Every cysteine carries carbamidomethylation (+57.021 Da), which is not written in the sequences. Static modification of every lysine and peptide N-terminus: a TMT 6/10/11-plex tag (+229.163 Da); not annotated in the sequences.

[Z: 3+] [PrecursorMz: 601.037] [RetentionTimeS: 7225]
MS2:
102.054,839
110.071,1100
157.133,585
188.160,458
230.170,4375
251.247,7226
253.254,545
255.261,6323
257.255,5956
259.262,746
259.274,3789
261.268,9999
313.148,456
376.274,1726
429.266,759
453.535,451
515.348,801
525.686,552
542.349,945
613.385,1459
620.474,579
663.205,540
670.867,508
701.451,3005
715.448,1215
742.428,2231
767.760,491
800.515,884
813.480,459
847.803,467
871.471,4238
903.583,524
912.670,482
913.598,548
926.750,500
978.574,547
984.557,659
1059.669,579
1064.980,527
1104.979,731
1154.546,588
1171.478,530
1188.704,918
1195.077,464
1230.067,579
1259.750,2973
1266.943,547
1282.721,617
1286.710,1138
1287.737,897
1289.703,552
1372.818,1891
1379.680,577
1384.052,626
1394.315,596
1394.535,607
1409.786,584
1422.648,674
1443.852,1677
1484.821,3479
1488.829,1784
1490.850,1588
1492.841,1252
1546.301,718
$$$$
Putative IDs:
1) QALAEELVSVRK, probability 0.99
Formula: C74[13C]8H143N19[15N]2O23; Calculated mass: 1800.0875 Da; Intensity explained: 28%; Cleavages seen: 7 of 11; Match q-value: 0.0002; From protein: Rootletin (MGAL_10B030738, A0A8B6DTX0); Protein positions: 883-894; Species: Mytilus galloprovincialis; Residues whose order the peaks leave open: Q1-A2, V8-R11
Fragment matches:
  102.054 Imm-E
  230.170 cleaved tag
  376.274 y1
  429.266 b2
  515.348 y2-NH3
  542.349 b3
  613.385 b4
  701.451 y4-NH3
  742.428 b5
  800.515 y5-NH3
  871.471 b6
  913.598 y6-NH3
  984.557 b7
  1059.669 y7
  1188.704 y8
  1259.750 y9

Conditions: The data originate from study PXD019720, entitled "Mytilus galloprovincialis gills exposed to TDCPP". Source species: Mytilus galloprovincialis. Experimental condition: run type: fraction series; material: gills; mixed conditions: control, solvent control (acetone) and TDCPP 10 µg/L at 7 and 28 days; extract: high pH reversed-phase peptide fraction; fraction: fraction 6. Digestion of the proteins employed trypsin. Run on LTQ Orbitrap Elite.